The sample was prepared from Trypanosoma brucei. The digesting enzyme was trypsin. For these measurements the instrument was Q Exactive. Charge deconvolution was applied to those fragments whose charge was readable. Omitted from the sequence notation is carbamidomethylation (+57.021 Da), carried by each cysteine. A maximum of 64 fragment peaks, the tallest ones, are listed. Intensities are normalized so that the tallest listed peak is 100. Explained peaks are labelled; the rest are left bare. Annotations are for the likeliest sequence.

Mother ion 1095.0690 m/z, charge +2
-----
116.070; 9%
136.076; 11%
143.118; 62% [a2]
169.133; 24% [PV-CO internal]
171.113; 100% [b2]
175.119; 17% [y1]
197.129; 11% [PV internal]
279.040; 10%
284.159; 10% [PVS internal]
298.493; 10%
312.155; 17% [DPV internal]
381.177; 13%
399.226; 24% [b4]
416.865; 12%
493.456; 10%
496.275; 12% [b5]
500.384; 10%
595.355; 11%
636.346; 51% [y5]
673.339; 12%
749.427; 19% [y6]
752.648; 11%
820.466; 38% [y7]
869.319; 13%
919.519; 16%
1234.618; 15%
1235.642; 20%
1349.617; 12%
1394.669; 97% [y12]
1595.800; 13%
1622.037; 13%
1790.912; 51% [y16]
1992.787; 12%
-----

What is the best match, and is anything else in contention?
#1 AVLDPVSICGEEVALSFLNR (confidence 99%)

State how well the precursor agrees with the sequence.
That is an error of +1.7 ppm, since the calculated m/z is 1095.0672.

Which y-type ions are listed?
y1, y5, y6, y7, y12 and y16.

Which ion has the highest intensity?
The annotation at m/z 171.113 is b2, which stands for the first 2 residues (AV), charge 1+.

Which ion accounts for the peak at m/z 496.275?
Assignment for m/z 496.275: b5, i.e. the first 5 residues (AVLDP), charge 1+.